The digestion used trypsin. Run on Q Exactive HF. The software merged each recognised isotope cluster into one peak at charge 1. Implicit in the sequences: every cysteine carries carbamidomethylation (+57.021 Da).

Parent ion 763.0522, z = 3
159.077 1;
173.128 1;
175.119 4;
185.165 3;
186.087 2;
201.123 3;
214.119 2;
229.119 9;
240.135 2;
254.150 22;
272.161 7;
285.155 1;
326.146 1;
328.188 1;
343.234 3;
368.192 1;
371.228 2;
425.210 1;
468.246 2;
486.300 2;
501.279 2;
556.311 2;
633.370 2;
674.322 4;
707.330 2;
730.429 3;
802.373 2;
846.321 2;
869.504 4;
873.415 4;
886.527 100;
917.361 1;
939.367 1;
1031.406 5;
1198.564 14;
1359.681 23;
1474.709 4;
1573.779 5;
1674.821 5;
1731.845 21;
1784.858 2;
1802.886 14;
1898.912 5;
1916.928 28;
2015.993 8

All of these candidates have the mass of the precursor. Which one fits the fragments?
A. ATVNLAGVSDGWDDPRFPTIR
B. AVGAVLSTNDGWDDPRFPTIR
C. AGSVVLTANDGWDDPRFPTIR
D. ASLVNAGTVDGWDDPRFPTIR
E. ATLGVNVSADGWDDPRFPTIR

D: ASLVNAGTVDGWDDPRFPTIR. Matched b and y fragment ions: 10 for A, 8 for B, 8 for C, 18 for D and 10 for E.

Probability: 0.99
Peak annotations:
b2: 159.077
internal SL-28: 173.128
y1: 175.119
internal NA: 186.087
internal SL: 201.123
internal VN: 214.119
b3-18: 254.150
b3: 272.161
internal VNA: 285.155
a4: 343.234
b4: 371.228
b5-17: 468.246
y4: 486.300
y8^2+: 501.279
b6: 556.311
y5: 633.370
y7-17: 869.504
y7: 886.527
y11: 1359.681
y12: 1474.709
y13: 1573.779
y14: 1674.821
y15: 1731.845
y16: 1802.886
b18: 1898.912
y17: 1916.928
y18: 2015.993